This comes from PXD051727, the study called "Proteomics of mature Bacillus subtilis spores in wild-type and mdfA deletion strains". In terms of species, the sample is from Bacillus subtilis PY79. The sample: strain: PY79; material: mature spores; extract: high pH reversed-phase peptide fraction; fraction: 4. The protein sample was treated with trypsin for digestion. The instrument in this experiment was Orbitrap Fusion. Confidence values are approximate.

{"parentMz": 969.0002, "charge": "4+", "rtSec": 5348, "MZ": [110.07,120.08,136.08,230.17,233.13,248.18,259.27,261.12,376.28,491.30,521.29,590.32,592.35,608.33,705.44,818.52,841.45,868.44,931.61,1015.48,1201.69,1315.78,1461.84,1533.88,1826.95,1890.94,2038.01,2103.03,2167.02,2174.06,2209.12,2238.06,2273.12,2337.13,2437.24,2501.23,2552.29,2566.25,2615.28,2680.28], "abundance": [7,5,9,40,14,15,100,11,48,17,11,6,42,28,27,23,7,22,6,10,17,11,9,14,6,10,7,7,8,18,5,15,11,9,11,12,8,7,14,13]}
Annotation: 376.28 is y1 +K[TMT6plex] | 592.35 is y3 +DT | 705.44 is y4 +L | 818.52 is y5 +L | 2501.23 is y22 | 120.08 is imm. F | 230.17 is whole tag
Match: [TMT6plex]-AQDK[TMT6plex]LDELMDGDTVGFTEGMQGGVTLLDTK[TMT6plex] at M+1
Confidence in the match: doubtful
Alternative assignments: [TMT6plex]-AQDK[TMT6plex]LDELMDGDTVGFTEGMQ[Deamidated]GGVTLLDTK[TMT6plex], doubtful
Observed mass: 3871.972 Da (M+1 peak)